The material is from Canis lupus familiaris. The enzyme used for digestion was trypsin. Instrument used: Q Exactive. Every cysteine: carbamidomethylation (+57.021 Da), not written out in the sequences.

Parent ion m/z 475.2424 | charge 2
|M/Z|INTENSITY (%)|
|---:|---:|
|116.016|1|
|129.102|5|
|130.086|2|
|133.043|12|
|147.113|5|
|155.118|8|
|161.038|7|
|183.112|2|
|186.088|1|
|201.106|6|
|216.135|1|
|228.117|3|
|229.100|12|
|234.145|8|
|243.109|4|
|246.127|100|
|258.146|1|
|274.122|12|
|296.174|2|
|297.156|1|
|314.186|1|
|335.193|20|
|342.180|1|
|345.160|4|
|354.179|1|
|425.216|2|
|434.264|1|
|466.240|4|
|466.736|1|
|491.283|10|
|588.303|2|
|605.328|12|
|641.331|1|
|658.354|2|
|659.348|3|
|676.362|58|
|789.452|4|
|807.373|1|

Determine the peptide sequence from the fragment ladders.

With a charge of 2+, the precursor at m/z 475.2424 amounts to 948.470 Da as a neutral molecule.

Start at 19.018 (water plus a proton) and follow the y series from the C-terminus:
y1 147.113: +128.095 = K
y2 234.145: +87.032 = S
y3 335.193: +101.048 = T
y4 434.264: +99.071 = V
y5 491.283: +57.019 = G
y6 605.328: +114.045 = N
y7 676.362: +71.034 = A
y8 789.452: +113.090 = L/I
Difference between MH+ and the last y ion: 160.03 = C(+57.02)

b ladder as read from the N-terminus, with a proton (1.007) as the base:
b2 274.122: +273.115 = a gap (could be C(+57.02) + L/I, or S + W, in either order)
b3 345.160: +71.038 = A

The peptide matched here is CIANGVTSK; its mass is calculated as 948.470 Da. Note that the steps do not separate L from I.

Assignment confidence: confident
Peak identities: 129.102 (y1-H2O+); 130.086 (y1-NH3+); 133.043 (a1+); 147.113 (y1+); 186.088 (internal AN); 216.135 (y2-H2O+); 234.145 (y2+); 243.109 (internal ANG); 246.127 (a2+); 258.146 (internal GVT); 274.122 (b2+); 335.193 (y3+); 342.180 (internal ANGV); 345.160 (b3+); 434.264 (y4+); 466.240 (parent-H2O++); 466.736 (parent-NH3++); 491.283 (y5+); 588.303 (y6-NH3+); 605.328 (y6+); 658.354 (y7-H2O+); 676.362 (y7+); 789.452 (y8+)